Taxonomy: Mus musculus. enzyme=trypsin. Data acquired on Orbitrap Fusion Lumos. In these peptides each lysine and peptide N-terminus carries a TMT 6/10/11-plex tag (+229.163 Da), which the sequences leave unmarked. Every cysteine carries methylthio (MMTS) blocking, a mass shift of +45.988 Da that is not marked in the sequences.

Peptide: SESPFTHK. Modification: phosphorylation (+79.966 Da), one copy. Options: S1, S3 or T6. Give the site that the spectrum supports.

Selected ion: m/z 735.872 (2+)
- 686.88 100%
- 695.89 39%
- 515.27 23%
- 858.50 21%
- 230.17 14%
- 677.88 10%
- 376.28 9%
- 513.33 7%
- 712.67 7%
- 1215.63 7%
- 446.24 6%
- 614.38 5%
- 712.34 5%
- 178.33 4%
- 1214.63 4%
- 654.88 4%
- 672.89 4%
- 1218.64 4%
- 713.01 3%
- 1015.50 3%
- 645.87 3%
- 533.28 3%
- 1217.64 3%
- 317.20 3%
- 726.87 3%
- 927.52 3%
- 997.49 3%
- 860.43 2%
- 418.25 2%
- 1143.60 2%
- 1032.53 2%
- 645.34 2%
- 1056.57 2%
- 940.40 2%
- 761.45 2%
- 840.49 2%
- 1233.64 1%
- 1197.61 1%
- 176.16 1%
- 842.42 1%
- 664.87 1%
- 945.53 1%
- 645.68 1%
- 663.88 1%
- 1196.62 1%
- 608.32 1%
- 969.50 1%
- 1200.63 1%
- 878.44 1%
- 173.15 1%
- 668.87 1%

The modified site is S3, giving SES[+79.9663]PFTHK. When tested against b1 at 317.20 and b2 at 446.24, the placement at S3 holds and the placement at S1 does not. Take y3 at 614.38, y4 at 761.45 and y5 at 858.50: this evidence fits S3 and not T6.

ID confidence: very high, 99%
Assigned peaks: 376.28 is y1 | 513.33 is y2 | 614.38 is y3 | 761.45 is y4 | 858.50 is y5 | 317.20 is b1 | 446.24 is b2 | 840.49 is y5-18 | 927.52 is y6-98 | 1056.57 is y7-98 | 515.27 is b3-98 | 860.43 is b6-98 | 940.40 is b6-18 | 997.49 is b7-98 | 418.25 is a2 | 686.88 is prec-98^2 | 726.87 is prec-18^2 | 230.17 is whole tag